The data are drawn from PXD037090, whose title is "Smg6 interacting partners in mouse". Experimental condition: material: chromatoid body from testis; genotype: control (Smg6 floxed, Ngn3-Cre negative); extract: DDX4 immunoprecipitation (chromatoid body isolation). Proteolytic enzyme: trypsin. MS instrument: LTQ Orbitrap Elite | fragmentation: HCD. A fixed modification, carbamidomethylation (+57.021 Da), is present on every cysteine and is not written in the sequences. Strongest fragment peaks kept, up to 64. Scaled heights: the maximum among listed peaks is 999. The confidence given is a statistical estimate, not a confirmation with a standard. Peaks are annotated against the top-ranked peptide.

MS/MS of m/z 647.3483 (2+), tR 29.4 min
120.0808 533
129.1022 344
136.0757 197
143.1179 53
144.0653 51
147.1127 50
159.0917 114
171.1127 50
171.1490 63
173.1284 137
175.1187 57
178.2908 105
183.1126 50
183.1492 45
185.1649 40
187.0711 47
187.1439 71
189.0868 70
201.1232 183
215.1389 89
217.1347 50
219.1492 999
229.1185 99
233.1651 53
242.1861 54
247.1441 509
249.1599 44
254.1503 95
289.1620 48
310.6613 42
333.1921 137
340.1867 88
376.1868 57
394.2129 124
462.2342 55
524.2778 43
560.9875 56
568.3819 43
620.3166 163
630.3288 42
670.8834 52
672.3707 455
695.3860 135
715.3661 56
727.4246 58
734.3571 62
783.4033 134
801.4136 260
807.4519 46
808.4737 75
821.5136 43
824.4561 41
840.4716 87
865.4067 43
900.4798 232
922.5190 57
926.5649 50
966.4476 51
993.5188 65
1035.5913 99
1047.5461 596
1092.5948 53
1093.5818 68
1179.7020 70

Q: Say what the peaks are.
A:
y1 +K: 147.1127
y2 +W: 333.1921
y3 +E: 462.2342
y5 +PL: 672.3707
y6 +E: 801.4136
y7 +V: 900.4798
y8 +F: 1047.5461
y8²⁺: 524.2778
b2 +FV: 247.1441
b3 +F: 394.2129
y1-H2O: 129.1022
y6-H2O: 783.4033
a2: 219.1492
internal VE-CO: 201.1232
internal VE: 229.1185
internal EPL: 340.1867
internal FVE: 376.1868
imm. F: 120.0808
imm. W: 159.0917

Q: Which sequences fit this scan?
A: FVFVEPLEWK 99%

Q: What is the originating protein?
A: Outer dynein arm-docking complex subunit 2 (Odad2, B2RY50), residues 51 to 60.

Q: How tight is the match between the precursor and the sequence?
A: That is an error of +1.2 ppm, since the calculated m/z is 647.3475.